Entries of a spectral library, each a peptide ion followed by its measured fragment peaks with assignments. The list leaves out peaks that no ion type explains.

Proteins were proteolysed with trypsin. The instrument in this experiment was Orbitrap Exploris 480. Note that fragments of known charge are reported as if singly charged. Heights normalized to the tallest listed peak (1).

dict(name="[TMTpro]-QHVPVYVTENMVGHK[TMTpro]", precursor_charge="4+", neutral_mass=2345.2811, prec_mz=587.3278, mz_array=[110.071,136.075,169.133,197.128,235.144,263.138,294.693,305.214,323.203,335.203,360.191,433.272,451.319,542.336,570.330,641.402,645.400,669.399,875.508], intensity_array=[0.716,0.215,0.278,0.163,0.048,0.066,0.055,0.090,0.038,0.055,0.103,0.473,0.352,0.385,1.000,0.029,0.262,0.114,0.041], ion=["imm. H","imm. Y","int. VP-CO","int. VP","int. VY-CO","int. VY","y2++","intact tag","y3++","b3++","int. PVY","b1","y1","a2","b2","a3","y3","b3","y5"])
Assignment confidence: 0.99